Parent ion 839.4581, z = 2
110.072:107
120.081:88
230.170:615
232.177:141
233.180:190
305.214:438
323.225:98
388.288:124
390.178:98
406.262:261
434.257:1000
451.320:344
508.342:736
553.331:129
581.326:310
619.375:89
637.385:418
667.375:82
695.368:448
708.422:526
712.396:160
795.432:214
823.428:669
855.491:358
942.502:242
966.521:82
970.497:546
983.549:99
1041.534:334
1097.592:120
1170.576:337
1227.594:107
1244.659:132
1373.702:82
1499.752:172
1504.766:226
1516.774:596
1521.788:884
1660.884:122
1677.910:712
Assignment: [TMTpro]-EFNQFAEGK[TMTpro]
Confidence in the match: confident, 99%
Elemental formula: C64[13C]14H118N14[15N]4O22; Calculated monoisotopic mass: 1676.9019 Da; Error: -0.2 ppm; Explained intensity: 72%; Bond coverage: 8 of 8; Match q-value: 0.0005; Order not fixed by the main ion series: none
Annotation:
120.081: immonium F
305.214: whole tag
390.178: internal FNQ
406.262: a_1
434.257: b_1
451.320: y_1
508.342: y_2
553.331: a_2
581.326: b_2
619.375: y_3-18
637.385: y_3
667.375: a_3
695.368: b_3
708.422: y_4
795.432: a_4
823.428: b_4
855.491: y_5
942.502: a_5
966.521: y_6-17
970.497: b_5
983.549: y_6
1041.534: b_6
1097.592: y_7
1170.576: b_7
1227.594: b_8
1244.659: y_8
1677.910: parent

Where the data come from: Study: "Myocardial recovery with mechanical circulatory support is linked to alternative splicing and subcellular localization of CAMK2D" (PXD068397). Taxonomy: Homo sapiens. Protein cleavage by trypsin. Instrument of acquisition: Q Exactive HF-X. Fragment m/z values are singly charged equivalents where a charge could be assigned, and as recorded otherwise.